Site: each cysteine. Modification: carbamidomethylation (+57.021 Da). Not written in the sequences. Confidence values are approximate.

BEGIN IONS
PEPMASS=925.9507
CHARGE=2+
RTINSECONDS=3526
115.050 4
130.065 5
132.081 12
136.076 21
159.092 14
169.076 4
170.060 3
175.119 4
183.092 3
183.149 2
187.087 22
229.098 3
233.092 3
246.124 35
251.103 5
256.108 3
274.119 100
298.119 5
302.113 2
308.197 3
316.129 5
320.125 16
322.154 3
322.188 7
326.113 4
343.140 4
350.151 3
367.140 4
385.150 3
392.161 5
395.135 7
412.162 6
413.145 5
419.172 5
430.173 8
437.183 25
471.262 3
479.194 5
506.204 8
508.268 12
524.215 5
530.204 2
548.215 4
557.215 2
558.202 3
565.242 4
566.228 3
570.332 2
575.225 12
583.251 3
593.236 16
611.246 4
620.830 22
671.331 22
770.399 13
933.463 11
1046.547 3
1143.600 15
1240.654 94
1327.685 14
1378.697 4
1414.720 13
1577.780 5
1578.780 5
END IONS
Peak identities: {"y(1)+": 175.119, "y(2)+": 322.188, "y(3)+": 508.268, "y(4)+": 671.331, "y(5)+": 770.399, "y(6)+": 933.463, "y(7)+": 1046.547, "y(8)+": 1143.600, "y(9)+": 1240.654, "y(9)++": 620.830, "y(10)+": 1327.685, "y(11)+": 1414.720, "y(12)+": 1577.780, "b(2)+": 274.119, "b(3)+": 437.183, "b(4)+": 524.215, "b(5)+": 611.246, "b(2)-H2O+": 256.108, "b(3)-H2O+": 419.172, "b(4)-H2O+": 506.204, "b(5)-H2O+": 593.236, "a(2)+": 246.124, "a(5)+": 583.251, "internal-YS-H2O": 233.092, "internal-YS": 251.103, "internal-PPL": 308.197, "internal-WY-CO": 322.154, "internal-WY": 350.151, "internal-PPLY": 471.262, "internal-PPLYV": 570.332, "immonium Y": 136.076, "immonium W": 159.092, "y(12)+ isotope": 1578.780}
Best candidate: SWYSSPPLYVYWFR (confidence 99%)
Modifications: none; Elemental formula: C94H119N19O21; Share of listed intensity explained: 75%; Cleavages seen: 12 of 13; Measured neutral mass: 1849.887 Da

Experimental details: Species: Homo sapiens. Proteins were subjected to digestion with trypsin. Fragmentation was done with HCD.